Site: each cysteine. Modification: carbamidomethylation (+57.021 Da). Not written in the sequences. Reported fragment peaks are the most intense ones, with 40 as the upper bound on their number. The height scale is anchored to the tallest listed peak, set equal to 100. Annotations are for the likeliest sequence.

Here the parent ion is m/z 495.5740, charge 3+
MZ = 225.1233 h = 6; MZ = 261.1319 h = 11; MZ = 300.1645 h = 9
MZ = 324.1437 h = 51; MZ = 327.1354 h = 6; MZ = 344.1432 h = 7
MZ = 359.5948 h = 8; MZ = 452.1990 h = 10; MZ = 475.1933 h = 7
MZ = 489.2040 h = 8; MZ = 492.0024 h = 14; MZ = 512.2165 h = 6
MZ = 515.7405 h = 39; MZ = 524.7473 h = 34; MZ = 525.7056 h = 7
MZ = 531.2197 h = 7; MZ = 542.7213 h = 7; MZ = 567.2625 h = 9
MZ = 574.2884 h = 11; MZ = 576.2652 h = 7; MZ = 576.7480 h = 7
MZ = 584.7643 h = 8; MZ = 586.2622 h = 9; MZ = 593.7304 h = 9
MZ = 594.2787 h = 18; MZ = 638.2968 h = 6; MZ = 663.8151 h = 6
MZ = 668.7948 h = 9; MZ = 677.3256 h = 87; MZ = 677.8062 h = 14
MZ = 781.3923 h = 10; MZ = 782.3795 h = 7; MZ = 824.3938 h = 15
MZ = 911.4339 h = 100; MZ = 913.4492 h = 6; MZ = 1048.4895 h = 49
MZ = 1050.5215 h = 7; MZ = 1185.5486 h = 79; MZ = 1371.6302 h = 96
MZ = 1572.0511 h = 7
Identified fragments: y5 677.33 | y6 +F 824.39 | y7 +S 911.43 | y8 +H 1048.49 | y8 2+ 524.75 | y9 +H 1185.55 | y10 +W 1371.63 | b4 574.29 | y8-H2O 2+ 515.74 | y9-NH3 2+ 584.76 | y10-NH3 2+ 677.81 | internal-WH 324.14
Top candidate: IWHHSFYN(-17.03)ELR
Assignment confidence: 0.70

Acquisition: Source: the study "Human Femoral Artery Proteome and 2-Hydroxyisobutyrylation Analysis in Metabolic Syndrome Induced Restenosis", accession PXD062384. Derived from Homo sapiens. Proteins were proteolysed with trypsin. MS/MS acquired on timsTOF Pro. Multiply charged fragments may be listed at their singly charged m/z, since the data were charge-deconvoluted.